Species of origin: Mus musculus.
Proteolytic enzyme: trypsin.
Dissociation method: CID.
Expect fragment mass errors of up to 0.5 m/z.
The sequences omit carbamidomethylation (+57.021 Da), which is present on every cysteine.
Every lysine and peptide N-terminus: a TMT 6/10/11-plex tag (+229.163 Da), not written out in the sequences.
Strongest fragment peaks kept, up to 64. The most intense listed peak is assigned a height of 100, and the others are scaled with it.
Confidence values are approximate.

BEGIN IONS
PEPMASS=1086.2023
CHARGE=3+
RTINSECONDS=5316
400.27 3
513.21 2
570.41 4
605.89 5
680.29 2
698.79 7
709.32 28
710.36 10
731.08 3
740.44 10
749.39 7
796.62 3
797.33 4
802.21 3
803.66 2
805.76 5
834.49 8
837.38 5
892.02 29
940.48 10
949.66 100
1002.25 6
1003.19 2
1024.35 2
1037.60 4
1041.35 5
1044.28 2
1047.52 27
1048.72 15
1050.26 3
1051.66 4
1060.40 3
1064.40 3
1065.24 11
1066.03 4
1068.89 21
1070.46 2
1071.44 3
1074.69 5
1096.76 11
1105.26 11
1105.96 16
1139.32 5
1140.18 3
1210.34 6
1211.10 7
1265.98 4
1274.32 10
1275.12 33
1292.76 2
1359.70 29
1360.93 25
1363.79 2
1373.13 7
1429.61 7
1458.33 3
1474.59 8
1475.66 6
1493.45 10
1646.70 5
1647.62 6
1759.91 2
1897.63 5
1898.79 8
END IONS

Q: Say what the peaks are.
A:
b16++	949.66
b15++	892.02
y13	1359.70
y7	709.32
y10	1047.52
b19++	1105.96
y10 M+1	1048.72
b19-H2O++ or b19-NH3++	1096.76
b22++	1274.32
b12-H2O++	740.44
b27++	1493.45
y7 M+1	710.36
b16-H2O++	940.48
b14++	834.49
y14	1474.59
b11++	698.79
b12++	749.39
y14 M+1	1475.66
y16 M+1	1647.62
b7	1002.25
b13++	805.76
b9++	605.89
y8	837.38
b16	1897.63
y16	1646.70
b18++	1041.35
b8	1139.32
b8++	570.41
b5	802.21
b8 M+1	1140.18
y4	400.27
b7 M+1	1003.19
y17	1759.91
y25++	1292.76
y13++	680.29
y5	513.21

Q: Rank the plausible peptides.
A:
1. GQEEEAEHAGETLGDDPSQPLQPVLGAPR (99%)

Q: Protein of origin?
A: Solute carrier family 38 member 10 (Slc38a10, Q5I012), residues 758 to 786.

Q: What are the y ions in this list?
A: y4, y5, y7, y8, y10, y13, y14, y16, y17 and y25.

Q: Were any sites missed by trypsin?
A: No missed sites.

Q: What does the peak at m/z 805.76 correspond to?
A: m/z 805.76 corresponds to b13++, i.e. the first 13 residues (GQEEEAEHAGETL), charge 2+.